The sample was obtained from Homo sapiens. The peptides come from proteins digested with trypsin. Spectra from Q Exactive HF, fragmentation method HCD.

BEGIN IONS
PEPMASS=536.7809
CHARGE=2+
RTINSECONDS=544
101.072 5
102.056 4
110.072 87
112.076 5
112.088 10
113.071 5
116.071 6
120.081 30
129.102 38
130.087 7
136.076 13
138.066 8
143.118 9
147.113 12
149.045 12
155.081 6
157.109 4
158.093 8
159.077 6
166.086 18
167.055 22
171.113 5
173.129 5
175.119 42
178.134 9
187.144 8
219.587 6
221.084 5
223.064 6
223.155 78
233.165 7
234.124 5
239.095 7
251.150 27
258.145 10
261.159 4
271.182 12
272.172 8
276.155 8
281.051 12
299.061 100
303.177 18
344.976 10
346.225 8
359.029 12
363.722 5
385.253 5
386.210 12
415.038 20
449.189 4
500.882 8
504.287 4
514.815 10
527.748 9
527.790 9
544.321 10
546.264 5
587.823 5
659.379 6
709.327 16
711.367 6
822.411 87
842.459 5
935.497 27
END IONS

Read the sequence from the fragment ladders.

The precursor ion at m/z 536.7809 carries charge 2+, so its neutral mass is 1071.547 Da.

y fragments, read from the C-terminus, starting with one water and one proton (19.018):
y1 175.119: +156.101 = R
y2 303.177: +128.058 = Q
y4 546.264: +243.087 = a gap that could be D + Q, or E + N, or G + W
y5 709.327: +163.063 = Y
y6 822.411: +113.084 = L/I
y7 935.497: +113.086 = L/I
Delta mass, final y ion to intact peptide (MH+): 137.06 = H

What the steps support is HLLY{243.087}QR; they leave the rest open. L stands for leucine or isoleucine, which have the same mass.

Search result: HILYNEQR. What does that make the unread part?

NE accounts for the 243.087 gap (calc. 243.086).
Calculated mass 1071.546 Da; observed 1071.547 Da.

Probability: 99%
Peak labels:
| m/z | ion |
|---|---|
| 101.072 | Q immonium |
| 102.056 | E immonium |
| 110.072 | H immonium |
| 112.088 | R-NH3 immonium |
| 136.076 | Y immonium |
| 157.109 | y1-H2O |
| 158.093 | y1-NH3 |
| 175.119 | y1 |
| 223.155 | a2 |
| 251.150 | b2 |
| 303.177 | y2 |
| 346.225 | b3-H2O |
| 546.264 | y4 |
| 709.327 | y5 |
| 822.411 | y6 |
| 935.497 | y7 |